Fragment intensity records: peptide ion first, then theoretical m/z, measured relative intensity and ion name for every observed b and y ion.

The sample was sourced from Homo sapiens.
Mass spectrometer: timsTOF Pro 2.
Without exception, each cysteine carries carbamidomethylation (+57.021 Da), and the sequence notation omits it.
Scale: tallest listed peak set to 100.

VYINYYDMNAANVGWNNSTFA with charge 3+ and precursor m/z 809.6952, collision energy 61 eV
237.123 63 y2
263.139 100 b2
338.171 35 y3
376.223 66 b3
425.203 46 y4
490.266 66 b4
653.289 15 y6
653.329 35 b5
816.393 31 b6
839.368 33 y7
896.390 31 y8
931.420 43 b7
995.458 28 y9
1062.460 41 b8
1109.501 37 y10
1176.503 39 b9
1247.540 8 b10
1318.577 15 b11
1432.620 23 b12
1531.689 26 b13
1588.710 23 b14

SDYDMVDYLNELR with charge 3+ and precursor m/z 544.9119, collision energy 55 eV
175.119 30 y1
203.066 28 b2
288.203 61 y2
366.130 21 b3
417.246 48 y3
481.157 21 b4
531.289 100 y4
612.197 13 b5
644.373 49 y5
807.436 52 y6
826.292 20 b7
922.463 25 y7
1021.531 5 y8
1152.572 11 y9

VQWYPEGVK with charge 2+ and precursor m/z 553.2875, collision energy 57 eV
228.134 24 b2
246.181 32 y2
303.203 52 y3
432.245 28 y4
529.298 100 y5
692.361 25 y6
878.441 13 y7

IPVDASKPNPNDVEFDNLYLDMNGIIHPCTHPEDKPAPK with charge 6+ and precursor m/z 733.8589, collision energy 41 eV
147.113 100 y1
211.144 53 b2
244.166 62 y2
425.239 10 b4
496.277 15 b5
510.280 18 b10 2+
540.350 7 y5
583.309 16 b6
624.815 22 b12 2+
655.377 14 y6
711.404 19 b7
881.473 7 y8
922.499 6 b9

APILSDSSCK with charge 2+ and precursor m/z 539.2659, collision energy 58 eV
147.113 5 y1
169.097 9 b2
282.181 9 b3
307.143 65 y2
394.175 62 y3
395.265 6 b4
481.208 53 y4
482.297 4 b5
596.234 47 y5
597.324 4 b6
683.266 100 y6
796.351 75 y7
909.435 34 y8
1006.487 4 y9

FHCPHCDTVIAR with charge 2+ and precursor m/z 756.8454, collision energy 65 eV
246.156 67 y2
285.135 74 b2
445.165 65 b3
458.309 65 y4
559.356 40 y5
674.383 47 y6
834.414 10 y7
839.308 25 b6
971.473 35 y8
1055.382 56 b8
1068.526 100 y9
1154.451 60 b9
1228.556 44 y10

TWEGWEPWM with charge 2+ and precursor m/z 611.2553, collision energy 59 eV
288.134 69 b2
336.138 99 y2
417.177 42 b3
433.190 60 y3
474.198 92 b4
660.278 89 b5
789.320 100 b6
886.373 27 b7

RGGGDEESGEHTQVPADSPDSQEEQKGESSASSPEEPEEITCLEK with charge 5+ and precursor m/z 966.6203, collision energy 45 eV
147.113 87 y1
214.130 21 b2
276.155 24 y2
328.173 4 b4
382.205 12 y6 2+
389.239 11 y3
394.662 19 b8 2+
423.173 11 b9 2+
443.200 31 b5
487.694 6 b10 2+
511.247 18 y8 2+
549.270 30 y4
556.224 63 b11 2+
559.774 9 y9 2+
572.242 35 b6
606.747 65 b12 2+
624.295 4 y10 2+
650.318 51 y5
670.777 66 b13 2+
701.285 40 b7
720.311 37 b14 2+
737.343 11 y12 2+
763.402 13 y6
788.317 33 b8
804.356 14 b16 2+
824.375 11 y14 2+
845.338 34 b9
861.869 15 b17 2+
892.444 41 y7
905.385 15 b18 2+
974.381 100 b10
1011.425 16 b20 2+
1011.446 4 y18 2+
1021.487 31 y8
1054.941 14 b21 2+
1111.440 18 b11
1118.540 22 y9
1183.492 7 b23 2+
1212.488 12 b12
1247.582 19 y10
1248.013 11 b24 2+
1340.546 26 b13
1376.625 6 y11
1404.601 2 b27 2+
1439.615 15 b14
1473.678 20 y12
1536.667 2 b15
1560.710 5 y13
1591.672 5 b31 2+
1607.704 9 b16
1611.691 17 y29 2+
1647.742 4 y14
1678.704 4 b33 2+
1718.779 8 y15
1722.731 7 b17
1791.752 9 b35 2+
1809.763 5 b18

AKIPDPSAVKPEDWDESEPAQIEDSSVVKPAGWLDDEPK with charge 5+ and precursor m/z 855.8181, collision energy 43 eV
147.113 56 y1
187.108 54 y3 2+
200.139 100 b2
244.166 61 y2
313.223 23 b3
355.198 52 b7 2+
410.276 25 b4
488.235 32 y4
525.303 15 b5
603.262 28 y5
709.388 37 b7
716.346 29 y6
780.425 12 b8
825.412 16 b15 2+
879.493 29 b9
902.425 53 y7
959.447 38 y8
1030.484 28 y9
1127.537 33 y10
1255.632 17 y11
1348.711 15 b13
1354.700 29 y12
1742.859 20 y16